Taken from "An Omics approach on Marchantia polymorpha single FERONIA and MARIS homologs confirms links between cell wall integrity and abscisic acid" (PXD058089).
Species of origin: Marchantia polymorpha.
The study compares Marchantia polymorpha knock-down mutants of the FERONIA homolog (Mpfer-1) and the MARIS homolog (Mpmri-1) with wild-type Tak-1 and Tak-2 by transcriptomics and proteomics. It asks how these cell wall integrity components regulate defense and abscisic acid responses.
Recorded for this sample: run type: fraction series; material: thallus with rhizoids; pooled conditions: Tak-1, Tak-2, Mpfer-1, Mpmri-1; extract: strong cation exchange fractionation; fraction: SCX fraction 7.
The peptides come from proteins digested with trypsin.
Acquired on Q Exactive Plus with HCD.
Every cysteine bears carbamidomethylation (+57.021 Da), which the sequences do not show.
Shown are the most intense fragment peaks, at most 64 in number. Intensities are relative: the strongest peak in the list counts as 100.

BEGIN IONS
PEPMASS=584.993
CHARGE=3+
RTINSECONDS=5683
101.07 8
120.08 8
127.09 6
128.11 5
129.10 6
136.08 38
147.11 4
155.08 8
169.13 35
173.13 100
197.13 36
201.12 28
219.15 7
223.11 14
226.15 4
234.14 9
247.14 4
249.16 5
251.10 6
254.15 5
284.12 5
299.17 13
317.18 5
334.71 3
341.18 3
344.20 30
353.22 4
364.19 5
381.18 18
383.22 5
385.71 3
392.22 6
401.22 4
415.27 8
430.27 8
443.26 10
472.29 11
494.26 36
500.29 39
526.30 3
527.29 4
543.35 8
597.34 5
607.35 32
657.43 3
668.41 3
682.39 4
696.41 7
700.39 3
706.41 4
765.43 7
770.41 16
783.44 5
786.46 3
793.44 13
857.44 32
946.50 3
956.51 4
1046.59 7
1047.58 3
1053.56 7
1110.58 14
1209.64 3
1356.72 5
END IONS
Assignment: TVPVFVGPVSYLIM[Oxidation]SK
Conf.: confident, 99%
Chemical formula: C83H133N17O22S
Theoretical neutral mass: 1751.9532 Da
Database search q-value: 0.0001
Observed mass: 1751.957 Da
Order not shown by the fragments: T1-V2, P3-V4
Annotated peaks: 120.08 (Imm-F) | 127.09 (int(GP-CO)) | 129.10 (y1-H2O) | 136.08 (Imm-Y) | 147.11 (y1) | 155.08 (int(GP)) | 169.13 (int(VP-CO)) | 173.13 (a2) | 197.13 (int(VP)) | 201.12 (b2) | 219.15 (int(VF-CO)) | 223.11 (int(SY-CO)) | 234.14 (y2) | 247.14 (int(VF)) | 251.10 (int(SY)) | 254.15 (int(VGP)) | 317.18 (y3-CH4SO) | 341.18 (int(GPVS)) | 344.20 (int(PVF)) | 353.22 (int(VGPV)) | 364.19 (int(SYL)) | 381.18 (y3) | 385.71 (y6++) | 401.22 (int(FVGP)) | 430.27 (y4-CH4SO) | 443.26 (int(VPVF)) | 494.26 (y4) | 500.29 (int(PVFVG)) | 526.30 (b5-H2O) | 527.29 (y9++) | 543.35 (y5-CH4SO) | 597.34 (int(PVFVGP)) | 607.35 (y5) | 682.39 (b7-H2O) | 706.41 (y6-CH4SO) | 770.41 (y6) | 793.44 (y7-CH4SO) | 857.44 (y7) | 956.51 (y8) | 1046.59 (y10-CH4SO) | 1053.56 (y9) | 1110.58 (y10) | 1209.64 (y11) | 1356.72 (y12)